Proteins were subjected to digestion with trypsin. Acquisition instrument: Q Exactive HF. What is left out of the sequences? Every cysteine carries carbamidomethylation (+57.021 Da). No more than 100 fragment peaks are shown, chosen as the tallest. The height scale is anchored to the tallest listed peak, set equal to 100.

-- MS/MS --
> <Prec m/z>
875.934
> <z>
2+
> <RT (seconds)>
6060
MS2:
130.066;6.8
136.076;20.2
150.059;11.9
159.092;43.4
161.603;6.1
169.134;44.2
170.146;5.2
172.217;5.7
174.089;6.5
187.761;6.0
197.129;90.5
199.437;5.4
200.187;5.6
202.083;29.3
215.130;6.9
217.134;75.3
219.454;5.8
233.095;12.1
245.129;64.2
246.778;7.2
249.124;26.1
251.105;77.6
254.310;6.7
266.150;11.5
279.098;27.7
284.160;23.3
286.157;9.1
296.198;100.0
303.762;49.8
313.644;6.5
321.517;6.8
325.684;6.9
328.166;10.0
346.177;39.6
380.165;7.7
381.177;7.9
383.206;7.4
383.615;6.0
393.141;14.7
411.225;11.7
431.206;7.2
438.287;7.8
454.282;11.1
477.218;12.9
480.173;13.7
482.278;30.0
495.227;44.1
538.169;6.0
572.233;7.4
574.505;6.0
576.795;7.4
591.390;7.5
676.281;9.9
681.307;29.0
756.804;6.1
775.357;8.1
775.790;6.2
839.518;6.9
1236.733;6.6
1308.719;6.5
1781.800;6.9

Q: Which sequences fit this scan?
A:
1. DYNSPVVPVVWPFTM, secure, 99%

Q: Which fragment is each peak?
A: imm(Y) (136.076) | y1 (150.059) | imm(W) (159.092) | y2-H2O (233.095) | y2 (251.105) | int(SPV-H2O) (266.150) | b2 (279.098) | int(SPV) (284.160) | int(PVV) (296.198) | int(PFT-H2O) (328.166) | int(PFT) (346.177) | y3-H2O (380.165) | int(VWP) (383.206) | b3 (393.141) | int(WPF) (431.206) | y4-H2O (477.218) | b4 (480.173) | int(PVVW) (482.278) | y4 (495.227) | int(PVVPVV) (591.390) | y5 (681.307) | b7 (775.357)

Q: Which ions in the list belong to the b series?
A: b2, b3, b4 and b7.

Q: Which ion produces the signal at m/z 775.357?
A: For m/z 775.357, the assignment is b7: the first 7 residues (DYNSPVV), charge 1+.